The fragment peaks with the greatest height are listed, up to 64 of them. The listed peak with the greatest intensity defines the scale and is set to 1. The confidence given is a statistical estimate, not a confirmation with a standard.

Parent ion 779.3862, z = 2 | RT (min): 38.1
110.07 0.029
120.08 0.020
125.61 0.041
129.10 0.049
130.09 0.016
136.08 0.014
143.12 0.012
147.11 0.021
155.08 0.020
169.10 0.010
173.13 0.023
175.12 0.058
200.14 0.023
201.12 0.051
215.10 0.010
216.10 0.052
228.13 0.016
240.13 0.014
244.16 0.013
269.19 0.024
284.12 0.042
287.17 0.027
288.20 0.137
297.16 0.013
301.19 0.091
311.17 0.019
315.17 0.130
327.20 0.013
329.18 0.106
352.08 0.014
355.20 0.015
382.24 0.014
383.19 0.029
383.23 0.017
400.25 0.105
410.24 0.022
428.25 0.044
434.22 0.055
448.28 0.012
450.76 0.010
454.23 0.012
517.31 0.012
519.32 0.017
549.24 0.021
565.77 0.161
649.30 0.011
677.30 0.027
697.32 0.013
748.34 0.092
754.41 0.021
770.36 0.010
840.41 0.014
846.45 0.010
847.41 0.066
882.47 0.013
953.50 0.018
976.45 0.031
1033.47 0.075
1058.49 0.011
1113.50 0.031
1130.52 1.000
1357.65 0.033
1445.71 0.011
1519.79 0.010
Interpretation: VTGGIPGEVAQDMQR
Confidence: 99%
Alternatives: n/a
PTMs: none | Monoisotopic mass: 1556.7617 Da | Precursor error: -2.5 ppm | Explained intensity: 75% | Observed mass: 1556.758 Da | Residues the ladder does not order: V1-T2, M13-Q14
Assigned peaks:
  175.12 y1+
  434.22 y3+
  549.24 y4+
  677.30 y5+
  748.34 y6+
  847.41 y7+
  976.45 y8+
  1033.47 y9+
  1130.52 y10+
  565.77 y10++
  1357.65 y13+
  201.12 b2+
  315.17 b4+
  428.25 b5+
  1113.50 y10-NH3+
  240.13 b3-H2O+
  297.16 b4-H2O+
  410.24 b5-H2O+
  173.13 a2+
  287.17 a4+
  400.25 a5+
  155.08 PG internal
  216.10 TGG internal
  228.13 GGI internal
  284.12 PGE internal
  329.18 TGGI internal
  383.19 PGEV internal
  454.23 PGEVA internal

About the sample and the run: Sample: Homo sapiens. Sample details: material: right atrium biopsy; clinical group: mitral valve regurgitation; fraction: 2. The digestion used trypsin. The measurements used Q Exactive as the mass spectrometer and HCD for fragmentation.